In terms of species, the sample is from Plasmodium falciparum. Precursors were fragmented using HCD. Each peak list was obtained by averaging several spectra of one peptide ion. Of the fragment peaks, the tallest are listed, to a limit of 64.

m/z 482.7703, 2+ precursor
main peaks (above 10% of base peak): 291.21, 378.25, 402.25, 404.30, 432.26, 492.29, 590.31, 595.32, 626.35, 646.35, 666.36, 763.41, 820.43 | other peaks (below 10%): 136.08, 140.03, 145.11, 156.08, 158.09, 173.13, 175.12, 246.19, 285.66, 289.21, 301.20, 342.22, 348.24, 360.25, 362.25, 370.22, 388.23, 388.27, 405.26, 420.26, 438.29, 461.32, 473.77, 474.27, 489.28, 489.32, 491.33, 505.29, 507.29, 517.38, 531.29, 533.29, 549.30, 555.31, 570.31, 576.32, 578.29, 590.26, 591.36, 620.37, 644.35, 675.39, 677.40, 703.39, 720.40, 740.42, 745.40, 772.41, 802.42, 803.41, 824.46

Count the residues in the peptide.
Number of residues: 8.

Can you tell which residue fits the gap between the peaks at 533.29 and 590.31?
It works out to 57.02, which fits glycine (G) (residue mass 57.02).

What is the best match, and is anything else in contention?
#1 [iTRAQ4plex]-GPAYGLSR - 99%

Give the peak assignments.
763.41	y7
590.31	b5
595.32	y5
666.36	y6
432.26	y4
370.22	b3
145.11	cleaved tag
675.39	a6
703.39	b6
533.29	b4
474.27	precursor-H2O++ iso1
473.77	precursor-H2O++
505.29	a4
158.09	y1-NH3
175.12	y1
136.08	Y immonium
342.22	a3
745.40	y7-H2O
772.41	b7-H2O
578.29	y5-NH3

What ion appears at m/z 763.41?
The identity of the m/z 763.41 peak is y7: the last 7 residues (PAYGLSR), charge 1+.

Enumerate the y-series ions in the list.
y1, y4, y5, y6 and y7.

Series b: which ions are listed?
b3, b4, b5 and b6.